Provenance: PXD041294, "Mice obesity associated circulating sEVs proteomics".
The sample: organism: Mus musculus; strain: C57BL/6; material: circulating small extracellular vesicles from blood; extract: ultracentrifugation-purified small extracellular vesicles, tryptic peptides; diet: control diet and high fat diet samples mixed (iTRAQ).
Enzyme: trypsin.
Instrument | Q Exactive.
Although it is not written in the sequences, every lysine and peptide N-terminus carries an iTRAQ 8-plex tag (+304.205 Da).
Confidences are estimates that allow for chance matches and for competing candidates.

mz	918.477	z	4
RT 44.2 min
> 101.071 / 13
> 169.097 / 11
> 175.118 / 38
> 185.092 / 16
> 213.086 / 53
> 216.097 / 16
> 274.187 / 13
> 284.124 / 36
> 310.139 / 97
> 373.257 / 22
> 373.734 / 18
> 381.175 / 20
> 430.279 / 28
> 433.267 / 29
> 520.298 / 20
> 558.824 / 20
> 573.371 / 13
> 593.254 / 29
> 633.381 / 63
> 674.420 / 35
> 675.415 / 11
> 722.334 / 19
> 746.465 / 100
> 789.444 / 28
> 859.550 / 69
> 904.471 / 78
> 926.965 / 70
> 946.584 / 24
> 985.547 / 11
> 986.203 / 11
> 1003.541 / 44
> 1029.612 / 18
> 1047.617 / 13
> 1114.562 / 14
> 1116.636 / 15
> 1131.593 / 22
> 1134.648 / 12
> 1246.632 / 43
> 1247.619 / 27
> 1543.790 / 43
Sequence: QSLILSTSQTTAPDAPPDPTVDQVDDTSIVVR, very high, 99%
Chemical formula: C150[13C]7H260N41[15N]O58
Explained intensity: 89%
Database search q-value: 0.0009
Stretches of unproven order: Q9-A15, P16-D18, P19-V21, S28-I29
What each peak is: 746.47: b4; 310.14: int. PPD; 904.47: y8; 926.97: y17²⁺; 859.55: b5; 633.38: b3; 213.09: int. PD; 1003.54: y9; 1246.63: y11; 1543.79: y14; 175.12: y1; 284.12: int. APD; 674.42: y6; 593.25: int. PDAPPD; 433.27: b1; 789.44: y7; 946.58: b6; 1131.59: y10; 373.26: y3; 381.18: int. PDAP; 520.30: b2; 1029.61: b7-H2O; 185.09: int. PD-CO; 216.10: int. SQ; 1116.64: b8-H2O; 1114.56: y10-NH3; 274.19: y2; 573.37: y5; 101.07: imm(Q); 1047.62: b7; 1134.65: b8; 169.10: int. AP